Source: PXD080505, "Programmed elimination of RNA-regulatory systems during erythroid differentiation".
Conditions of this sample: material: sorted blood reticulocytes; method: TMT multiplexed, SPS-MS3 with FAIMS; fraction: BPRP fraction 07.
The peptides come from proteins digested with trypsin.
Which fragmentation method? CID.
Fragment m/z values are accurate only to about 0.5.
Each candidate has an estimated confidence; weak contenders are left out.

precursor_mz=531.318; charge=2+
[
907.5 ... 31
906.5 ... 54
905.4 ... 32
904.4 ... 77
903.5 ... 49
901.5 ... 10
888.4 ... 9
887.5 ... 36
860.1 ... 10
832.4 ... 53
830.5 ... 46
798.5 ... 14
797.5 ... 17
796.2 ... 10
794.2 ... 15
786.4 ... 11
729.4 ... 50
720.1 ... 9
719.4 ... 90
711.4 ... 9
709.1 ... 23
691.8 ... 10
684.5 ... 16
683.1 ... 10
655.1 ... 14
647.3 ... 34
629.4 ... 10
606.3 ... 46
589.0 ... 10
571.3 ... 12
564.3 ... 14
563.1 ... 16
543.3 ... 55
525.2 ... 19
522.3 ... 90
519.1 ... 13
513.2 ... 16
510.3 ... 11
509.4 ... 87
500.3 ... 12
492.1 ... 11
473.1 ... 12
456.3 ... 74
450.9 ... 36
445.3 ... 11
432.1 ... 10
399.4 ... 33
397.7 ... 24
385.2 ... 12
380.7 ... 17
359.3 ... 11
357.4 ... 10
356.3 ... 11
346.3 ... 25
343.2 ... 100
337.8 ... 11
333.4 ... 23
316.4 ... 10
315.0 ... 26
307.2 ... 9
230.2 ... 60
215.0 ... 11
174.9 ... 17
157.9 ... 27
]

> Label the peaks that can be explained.
606.3 = y5, 719.4 = y6 +I, 343.2 = b1 +[TMT6plex]-L, 456.3 = b2 +I, 543.3 = b3 +S, 729.4 = b4 +W, 830.5 = b5 +T, 887.5 = b6 +G, 711.4 = b4-H2O, 522.3 = precursor-H2O²⁺, 888.4 = b6 M+1

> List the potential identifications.
[TMT6plex]-LISWTGR
P(correct): 98%

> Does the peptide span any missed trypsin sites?
None were missed.

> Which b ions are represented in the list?
b1, b2, b3, b4, b5 and b6.

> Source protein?
Bridge-like lipid transfer protein family member 1 (BLTP1, Q2LD37, Homo sapiens), residues 4935 to 4941; the same sequence is also encoded elsewhere (other genes: 1).